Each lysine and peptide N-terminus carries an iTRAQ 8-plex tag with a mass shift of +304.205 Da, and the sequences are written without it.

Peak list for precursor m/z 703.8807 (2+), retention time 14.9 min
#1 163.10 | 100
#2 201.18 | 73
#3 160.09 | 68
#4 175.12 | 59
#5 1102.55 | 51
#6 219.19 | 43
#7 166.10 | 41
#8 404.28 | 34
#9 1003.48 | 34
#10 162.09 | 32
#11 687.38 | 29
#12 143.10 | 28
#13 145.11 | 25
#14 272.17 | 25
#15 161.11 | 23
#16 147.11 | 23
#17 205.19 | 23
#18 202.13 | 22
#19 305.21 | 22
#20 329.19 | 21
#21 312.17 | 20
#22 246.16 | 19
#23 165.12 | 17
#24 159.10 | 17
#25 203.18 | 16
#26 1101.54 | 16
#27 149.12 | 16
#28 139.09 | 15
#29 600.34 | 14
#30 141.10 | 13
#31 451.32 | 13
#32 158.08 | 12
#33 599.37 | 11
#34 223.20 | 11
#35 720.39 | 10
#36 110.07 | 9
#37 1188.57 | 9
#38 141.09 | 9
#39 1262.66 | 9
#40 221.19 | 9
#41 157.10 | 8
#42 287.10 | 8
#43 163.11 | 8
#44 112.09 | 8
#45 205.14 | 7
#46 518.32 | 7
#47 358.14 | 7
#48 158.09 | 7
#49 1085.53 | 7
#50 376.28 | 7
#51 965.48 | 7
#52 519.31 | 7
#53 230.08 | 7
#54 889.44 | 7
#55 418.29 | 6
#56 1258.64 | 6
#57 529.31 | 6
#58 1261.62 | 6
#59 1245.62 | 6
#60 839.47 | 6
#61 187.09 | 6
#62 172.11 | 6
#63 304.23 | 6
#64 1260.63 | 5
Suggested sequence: VNSDSASLPGR 0.99
PTMs: only the fixed ones
Elemental formula: C51[13C]7H99N18[15N]O21
Calculated mass: 1405.7468 Da
Matched intensity: 24%
Protein: Rho GTPase activating protein 4 (A0A3Q1F586)
Order taken from the database: S3-D4, P9-G10
Ion assignments: 175.12 is y1, 404.28 is b1, 1003.48 is y10, 687.38 is y7, 305.21 is tag ion, 329.19 is y3, 312.17 is y3-NH3, 600.34 is y6, 720.39 is b4, 112.09 is imm(R-NH3), 518.32 is b2, 158.09 is y1-NH3, 376.28 is a1, 965.48 is b7, 889.44 is y9, 529.31 is y5

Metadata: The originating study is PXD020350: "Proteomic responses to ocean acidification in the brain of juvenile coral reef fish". The sample under study is from Acanthochromis polyacanthus. Experimental condition: material: whole brain; time: juvenile, 5 weeks old; extract: protein, tryptic peptides, SCX fractionated; mixed channels: control and elevated CO2 (short-term, long-term, inter-generational) for sensitive and tolerant parental phenotypes. The protein sample was treated with trypsin for digestion. Instrument: Q Exactive HF.